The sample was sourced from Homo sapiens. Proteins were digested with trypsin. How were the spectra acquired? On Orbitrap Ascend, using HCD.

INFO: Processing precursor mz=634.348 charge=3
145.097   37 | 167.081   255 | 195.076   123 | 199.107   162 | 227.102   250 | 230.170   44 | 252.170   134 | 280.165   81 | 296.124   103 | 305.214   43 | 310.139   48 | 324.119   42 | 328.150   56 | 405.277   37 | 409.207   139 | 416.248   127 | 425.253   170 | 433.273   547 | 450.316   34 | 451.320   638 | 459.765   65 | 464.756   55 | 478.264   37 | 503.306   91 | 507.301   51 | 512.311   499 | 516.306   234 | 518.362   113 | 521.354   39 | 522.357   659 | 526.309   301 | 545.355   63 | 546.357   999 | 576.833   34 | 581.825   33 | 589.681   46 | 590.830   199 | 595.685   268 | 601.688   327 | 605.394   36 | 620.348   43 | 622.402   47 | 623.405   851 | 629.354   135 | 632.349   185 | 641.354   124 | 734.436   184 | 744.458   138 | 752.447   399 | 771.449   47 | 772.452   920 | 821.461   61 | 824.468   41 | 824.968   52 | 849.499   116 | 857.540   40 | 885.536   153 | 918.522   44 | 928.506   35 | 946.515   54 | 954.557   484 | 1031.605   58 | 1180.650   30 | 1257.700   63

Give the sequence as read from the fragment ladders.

Precursor (3+) at m/z 634.348: neutral mass 1900.022 Da.

y series (read from the C-terminus; start 19.018, water plus a proton):
y1 451.320: +432.302 = K(+304.21)
y2 522.357: +71.037 = A
y3 623.405: +101.048 = T
y4 752.447: +129.042 = E
y5 849.499: +97.052 = P
The last y ion falls 1051.53 short of MH+, which corresponds to residues not identified by this step

Reading the b ions from the N-terminus, with a proton (1.007) as the start:
b1 433.273: +432.266 = Q with the terminal +304.21
b2 546.357: +113.084 = L/I
b4 772.452: +226.095 = a gap that fits E + P (order open)
b5 885.536: +113.084 = L/I

The complement of y 849.499 lies 167.00 from b 885.536: S(+79.97)

Result: [+304.2071]-QL[226.095]LS[+79.9663]PETAK[+304.2071], incomplete where a mass is shown. Any L could be I.

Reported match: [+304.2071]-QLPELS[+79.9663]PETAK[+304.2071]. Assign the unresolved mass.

226.095 = PE (calculated 226.095)
Whole peptide: calculated 1900.020 Da, measured 1900.022.

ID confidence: 99%
Fragment annotation: internal-PE-CO at 199.107; internal-PE at 227.102; cleaved tag at 305.214; internal-PET-H2O at 310.139; internal-PET at 328.150; a(1) at 405.277; y(5)-H2O++ at 416.248; y(5)++ at 425.253; b(1) at 433.273; y(1) at 451.320; y(6)-H3PO4++ at 459.765; y(7)-H3PO4++ at 516.306; a(2) at 518.362; y(2) at 522.357; b(2) at 546.357; parent-H3PO4+++ at 601.688; y(3)-H2O at 605.394; y(3) at 623.405; y(9)-H3PO4++ at 629.354; y(4)-H2O at 734.436; a(4) at 744.458; y(4) at 752.447; b(4) at 772.452; y(5) at 849.499; a(5) at 857.540; b(5) at 885.536; y(6)-H3PO4 at 918.522; b(6)-H3PO4 at 954.557; y(7)-H3PO4 at 1031.605; b(8)-H3PO4 at 1180.650; y(9)-H3PO4 at 1257.700